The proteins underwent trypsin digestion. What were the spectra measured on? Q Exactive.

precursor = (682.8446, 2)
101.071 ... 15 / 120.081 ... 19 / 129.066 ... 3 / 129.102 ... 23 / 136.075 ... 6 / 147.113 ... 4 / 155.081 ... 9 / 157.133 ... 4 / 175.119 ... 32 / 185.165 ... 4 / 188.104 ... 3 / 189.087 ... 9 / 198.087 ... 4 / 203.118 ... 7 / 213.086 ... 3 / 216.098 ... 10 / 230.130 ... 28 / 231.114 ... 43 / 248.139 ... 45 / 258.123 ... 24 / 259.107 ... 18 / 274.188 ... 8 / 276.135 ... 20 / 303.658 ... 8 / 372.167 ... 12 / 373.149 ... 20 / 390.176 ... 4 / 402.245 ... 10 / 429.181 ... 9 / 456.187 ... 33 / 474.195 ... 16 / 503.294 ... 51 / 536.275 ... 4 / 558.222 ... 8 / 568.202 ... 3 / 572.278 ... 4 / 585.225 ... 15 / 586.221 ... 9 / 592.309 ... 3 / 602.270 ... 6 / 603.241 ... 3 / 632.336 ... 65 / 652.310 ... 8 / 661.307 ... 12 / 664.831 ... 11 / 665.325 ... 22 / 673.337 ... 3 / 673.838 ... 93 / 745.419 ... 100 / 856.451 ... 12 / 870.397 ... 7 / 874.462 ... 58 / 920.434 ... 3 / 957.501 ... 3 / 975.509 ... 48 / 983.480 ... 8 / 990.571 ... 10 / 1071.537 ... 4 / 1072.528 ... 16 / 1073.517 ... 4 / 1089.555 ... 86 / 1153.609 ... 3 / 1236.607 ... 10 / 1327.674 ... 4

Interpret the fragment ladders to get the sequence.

For the precursor at m/z 682.8446 in charge state 2+, the neutral mass is 1363.675 Da.

The y series goes from the C-terminus, and its starting value is water plus a proton (19.018):
y1 175.119: +156.101 = R
y2 274.188: +99.069 = V
y3 402.245: +128.057 = Q
y4 503.294: +101.049 = T
y5 632.336: +129.042 = E
y6 745.419: +113.083 = L/I
y7 874.462: +129.043 = E
y8 975.509: +101.047 = T
y9 1089.555: +114.046 = N
Taking the last y ion from MH+ leaves 275.13 = a gap that may be F + Q, or K + M(+15.99) (this step gives no order)

From the N-terminus, the b series, with one proton (1.007) as its origin:
b2 276.135: +275.128 = a gap that may be F + Q, or K + M(+15.99) (this step gives no order)
b3 390.176: +114.041 = N

So far the sequence reads [275.128]NTELETQVR, with masses in place of the unread parts. I and L are not distinguished.

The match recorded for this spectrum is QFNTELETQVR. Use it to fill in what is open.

QF weighs 275.127, for the gap of 275.128.
Peptide mass: 1363.673 Da (calculated).

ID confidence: confident
Peak annotations: 101.071 a1; 120.081 imm(F); 175.119 y1; 188.104 internal NT-CO; 198.087 internal NT-H2O; 216.098 internal NT; 248.139 a2; 258.123 b2-H2O; 259.107 b2-NH3; 274.188 y2; 276.135 b2; 372.167 b3-H2O; 373.149 b3-NH3; 390.176 b3; 402.245 y3; 474.195 b4-NH3; 503.294 y4; 536.275 y9-H2O²⁺; 603.241 b5-NH3; 632.336 y5; 673.838 prec-H2O²⁺; 745.419 y6; 856.451 y7-H2O; 874.462 y7; 957.501 y8-H2O; 975.509 y8; 1071.537 y9-H2O; 1072.528 y9-NH3; 1089.555 y9